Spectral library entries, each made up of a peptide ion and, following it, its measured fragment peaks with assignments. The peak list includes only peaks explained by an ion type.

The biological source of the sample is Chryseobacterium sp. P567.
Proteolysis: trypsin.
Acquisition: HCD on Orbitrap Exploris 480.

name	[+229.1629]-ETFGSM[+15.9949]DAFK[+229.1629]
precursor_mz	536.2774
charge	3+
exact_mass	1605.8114
1013.44 <6> = b7, 949.44 <8> = b7-64, 751.38 <35> = b5, 733.37 <43> = b5-18, 723.39 <12> = a5
709.41 <25> = y4, 691.40 <2> = y4-18, 664.35 <52> = b4, 636.35 <3> = a4, 607.33 <29> = b3
594.38 <24> = y3, 589.32 <4> = b3-18, 579.33 <9> = a3, 523.34 <100> = y2, 460.26 <31> = b2
442.25 <3> = b2-18, 432.27 <3> = a2, 407.12 <3> = internal GSM[+15.9949]D, 376.28 <67> = y1, 359.21 <10> = b1
350.10 <7> = internal SM[+15.9949]D, 334.11 <3> = internal M[+15.9949]DA, 331.22 <3> = a1, 263.07 <13> = internal M[+15.9949]D, 262.17 <3> = y2(2+)
235.07 <5> = internal SM[+15.9949], 230.17 <21> = cleaved tag, 217.06 <6> = internal SM[+15.9949]-18, 120.08 <40> = F immonium
Match probability: 99%

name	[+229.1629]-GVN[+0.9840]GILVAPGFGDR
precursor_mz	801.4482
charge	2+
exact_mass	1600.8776
1427.77 <15> = b13, 1315.70 <10> = y13, 1216.63 <22> = y12, 1101.61 <100> = y11, 954.58 <37> = b8
931.50 <30> = y9, 883.54 <46> = b7, 818.42 <16> = y8, 792.44 <17> = p-18(2+), 784.48 <57> = b6
719.35 <21> = y7, 702.32 <11> = y7-17, 671.39 <47> = b5, 648.31 <31> = y6, 643.40 <24> = a5
631.28 <18> = y6-17, 558.31 <21> = b4, 501.29 <83> = b3, 474.20 <10> = internal PGFGD, 386.26 <17> = b2
358.27 <21> = a2, 287.19 <21> = b1, 230.17 <80> = cleaved tag, 175.12 <78> = y1, 158.09 <7> = y1-17
155.08 <7> = internal PG, 120.08 <19> = F immonium
Match probability: 99%

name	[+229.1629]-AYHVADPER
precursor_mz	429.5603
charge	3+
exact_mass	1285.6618
686.35 <8> = y6, 601.33 <34> = b3, 587.28 <20> = y5, 573.33 <13> = a3, 516.24 <4> = y4
464.27 <75> = b2, 443.73 <5> = b6(2+), 436.28 <13> = a2, 401.21 <90> = y3, 384.19 <13> = y3-17
383.20 <4> = y3-18, 350.70 <2> = b4(2+), 301.21 <22> = b1, 301.17 <33> = b3(2+), 301.13 <2> = internal YH
287.14 <3> = y2-17, 273.21 <4> = a1, 237.13 <2> = internal HV, 230.17 <15> = cleaved tag, 227.10 <5> = internal PE
209.14 <2> = internal HV-28, 201.11 <3> = y3(2+), 199.11 <3> = internal PE-28, 175.12 <28> = y1, 171.11 <2> = internal VA
158.09 <4> = y1-17, 143.12 <2> = internal VA-28, 136.08 <6> = Y immonium, 112.09 <3> = R-17 immonium, 110.07 <100> = H immonium
Match probability: 99%